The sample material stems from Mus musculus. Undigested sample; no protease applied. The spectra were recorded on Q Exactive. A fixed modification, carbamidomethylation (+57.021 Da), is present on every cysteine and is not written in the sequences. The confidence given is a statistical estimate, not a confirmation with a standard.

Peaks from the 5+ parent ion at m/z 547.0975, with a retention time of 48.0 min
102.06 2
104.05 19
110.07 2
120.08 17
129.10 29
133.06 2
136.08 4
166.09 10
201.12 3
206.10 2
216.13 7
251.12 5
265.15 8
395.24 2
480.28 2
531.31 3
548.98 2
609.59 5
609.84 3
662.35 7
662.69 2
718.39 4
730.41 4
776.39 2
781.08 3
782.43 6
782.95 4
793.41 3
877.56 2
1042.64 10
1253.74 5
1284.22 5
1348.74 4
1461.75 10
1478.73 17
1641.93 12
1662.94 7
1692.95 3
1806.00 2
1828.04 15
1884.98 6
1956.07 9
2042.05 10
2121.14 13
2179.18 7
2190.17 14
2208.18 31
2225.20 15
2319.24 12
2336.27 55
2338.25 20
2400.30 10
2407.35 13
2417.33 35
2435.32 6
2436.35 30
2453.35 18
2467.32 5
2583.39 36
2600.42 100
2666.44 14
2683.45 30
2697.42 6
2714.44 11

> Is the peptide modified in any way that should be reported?
The answer is no.

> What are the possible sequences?
MFRLNNQYRPTGPNPRVPLSKVF, firm, 99%

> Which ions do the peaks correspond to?
104.05: imm(M)
120.08: imm(F)
136.08: imm(Y)
166.09: y1
201.12: internal LS
216.13: internal SK
251.12: a2
265.15: y2
480.28: y4
531.31: internal FRLN
662.35: b5
776.39: b6
1042.64: y9
1253.74: y11
1478.73: b12
1828.04: y16
1956.07: y17
2042.05: b17
2435.32: y21-H2O
2436.35: y21-NH3
2453.35: y21
2467.32: b21
2583.39: y22-NH3
2600.42: y22